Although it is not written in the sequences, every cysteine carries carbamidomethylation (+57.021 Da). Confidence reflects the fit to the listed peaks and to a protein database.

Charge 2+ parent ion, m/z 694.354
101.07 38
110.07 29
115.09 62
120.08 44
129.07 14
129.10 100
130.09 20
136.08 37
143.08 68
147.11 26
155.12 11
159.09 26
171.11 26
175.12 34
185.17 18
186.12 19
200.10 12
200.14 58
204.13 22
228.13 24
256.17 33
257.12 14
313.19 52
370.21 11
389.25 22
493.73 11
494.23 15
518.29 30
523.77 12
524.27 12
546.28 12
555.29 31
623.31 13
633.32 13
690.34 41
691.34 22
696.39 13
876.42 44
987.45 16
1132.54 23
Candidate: (carb)-VLGAQWGDEGKGK
How sure: 99%
Modifications: carbamylation on the N-terminus | Calculated monoisotopic mass: 1386.6892 Da | Share of listed intensity explained: 68% | Order taken from the database: A4-Q5, G10-K11
Labelled peaks: y1-H2O at 129.10, b1 at 143.08, a1 at 115.09, b3 at 313.19, y8 at 876.42, y7 at 690.34, imm. Q at 101.07, b2 at 256.17, y5 at 518.29, imm. W at 159.09, int. LG at 171.11, y1 at 147.11, y11 at 1132.54, y4 at 389.25, y2 at 204.13, y1-NH3 at 130.09, y2-H2O at 186.12, y9-NH3 at 987.45, y9-NH3²⁺ at 494.23, int. GAQ at 257.12, int. GA at 129.07, y6 at 633.32, y12²⁺ at 623.31, int. AQ at 200.10, y9-H2O²⁺ at 493.73, int. LGAQ at 370.21

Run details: Sampled organism(s): Homo sapiens. Sample details: material: lung tissue; clinical group: lung squamous cell carcinoma tumor; method: label-free LC-MS/MS, Q Exactive, basic reversed-phase fractionation; fraction: bRPLC fraction 01. Which fragmentation method? HCD.